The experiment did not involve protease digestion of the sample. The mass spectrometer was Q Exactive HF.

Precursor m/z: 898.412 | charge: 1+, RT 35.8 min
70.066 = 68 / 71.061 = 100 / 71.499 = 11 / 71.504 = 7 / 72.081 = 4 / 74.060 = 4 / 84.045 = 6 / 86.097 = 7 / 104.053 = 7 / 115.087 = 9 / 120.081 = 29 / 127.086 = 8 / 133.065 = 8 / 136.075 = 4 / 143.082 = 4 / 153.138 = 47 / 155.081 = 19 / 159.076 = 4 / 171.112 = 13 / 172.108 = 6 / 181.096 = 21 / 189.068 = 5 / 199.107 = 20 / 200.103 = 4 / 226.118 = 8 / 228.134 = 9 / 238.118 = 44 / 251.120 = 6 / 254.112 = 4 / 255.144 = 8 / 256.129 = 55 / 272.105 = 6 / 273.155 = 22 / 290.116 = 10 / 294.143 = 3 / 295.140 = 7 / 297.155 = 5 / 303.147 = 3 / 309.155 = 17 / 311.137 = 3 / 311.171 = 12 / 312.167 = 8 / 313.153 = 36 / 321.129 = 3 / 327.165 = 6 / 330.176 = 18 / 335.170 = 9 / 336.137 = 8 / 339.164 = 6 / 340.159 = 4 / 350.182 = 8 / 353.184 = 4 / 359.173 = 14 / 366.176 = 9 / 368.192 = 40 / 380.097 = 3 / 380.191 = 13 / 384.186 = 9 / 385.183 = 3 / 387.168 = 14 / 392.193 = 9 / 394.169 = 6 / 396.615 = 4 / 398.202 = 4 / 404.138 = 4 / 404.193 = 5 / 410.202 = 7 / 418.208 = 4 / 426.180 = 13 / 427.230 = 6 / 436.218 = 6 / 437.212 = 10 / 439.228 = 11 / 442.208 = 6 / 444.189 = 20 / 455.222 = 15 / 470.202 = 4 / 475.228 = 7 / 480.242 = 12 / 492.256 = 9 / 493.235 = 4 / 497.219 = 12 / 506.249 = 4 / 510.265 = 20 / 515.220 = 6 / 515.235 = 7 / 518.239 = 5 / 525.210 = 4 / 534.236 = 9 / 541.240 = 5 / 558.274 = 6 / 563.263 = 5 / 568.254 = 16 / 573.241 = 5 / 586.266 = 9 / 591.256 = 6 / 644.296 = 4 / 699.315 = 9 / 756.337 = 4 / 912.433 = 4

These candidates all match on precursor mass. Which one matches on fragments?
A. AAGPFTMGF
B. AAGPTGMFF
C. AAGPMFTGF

The peptide is AAGPTGMFF (B). Totals of matched b and y ions: 5 for A, 10 for B and 5 for C.

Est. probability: 0.99
Identified fragments: {"313.153": "y2", "444.189": "y3", "699.315": "y6", "756.337": "y7", "143.082": "b2", "200.103": "b3", "297.155": "b4", "398.202": "b5", "455.222": "b6", "586.266": "b7", "426.180": "y3-H2O", "380.191": "b5-H2O", "437.212": "b6-H2O", "568.254": "b7-H2O", "115.087": "a2", "172.108": "a3", "427.230": "a6", "226.118": "int(AGP)", "238.118": "int(GPT-H2O)", "256.129": "int(GPT)", "272.105": "int(TGM-H2O)", "290.116": "int(TGM)", "327.165": "int(AGPT)", "336.137": "int(GMF)", "387.168": "int(PTGM)", "534.236": "int(PTGMF)", "70.066": "immonium P", "74.060": "immonium T", "104.053": "immonium M", "120.081": "immonium F"}